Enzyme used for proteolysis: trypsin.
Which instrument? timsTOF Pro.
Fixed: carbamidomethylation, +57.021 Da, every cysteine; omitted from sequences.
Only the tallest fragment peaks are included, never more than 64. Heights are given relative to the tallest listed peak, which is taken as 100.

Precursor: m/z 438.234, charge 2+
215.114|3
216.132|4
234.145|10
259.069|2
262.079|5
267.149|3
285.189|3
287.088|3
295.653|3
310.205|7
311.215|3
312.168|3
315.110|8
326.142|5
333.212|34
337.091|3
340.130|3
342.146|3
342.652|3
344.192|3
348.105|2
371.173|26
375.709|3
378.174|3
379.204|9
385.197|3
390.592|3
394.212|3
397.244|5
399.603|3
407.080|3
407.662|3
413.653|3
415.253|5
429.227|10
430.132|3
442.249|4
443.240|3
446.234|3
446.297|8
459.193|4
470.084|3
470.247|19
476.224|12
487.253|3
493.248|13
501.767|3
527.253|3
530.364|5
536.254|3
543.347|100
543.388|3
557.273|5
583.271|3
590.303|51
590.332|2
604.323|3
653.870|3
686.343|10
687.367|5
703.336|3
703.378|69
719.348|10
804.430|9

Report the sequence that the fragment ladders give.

Given a precursor m/z of 438.234 and a charge of 2+, the neutral mass equals 874.453 Da.

In the y series, reading runs from the C-terminus and begins at water plus a proton (19.018):
y2 234.145: +215.127 = perhaps K + S (order unknown)
y3 333.212: +99.067 = V
y4 446.297: +113.085 = L/I
y5 543.347: +97.050 = P
y6 703.378: +160.031 = C(+57.02)
y7 804.430: +101.052 = T
Subtracting the last y ion from MH+: 71.03 = A

Partial sequence: ATCPLV[215.127 Da]. L = Leu or Ile.

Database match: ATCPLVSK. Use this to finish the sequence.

- SK: calculated 215.127, observed 215.127
Whole peptide: calculated 874.458 Da, measured 874.453.

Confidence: 99%
Ions assigned:
543.347,y5
703.378,y6
333.212,y3
371.173,internal CPL
686.343,y6-NH3
234.145,y2
429.227,precursor-H2O++
804.430,y7
446.297,y4
315.110,b3-H2O
397.244,internal PLVS
216.132,y2-H2O
394.212,y7-NH3++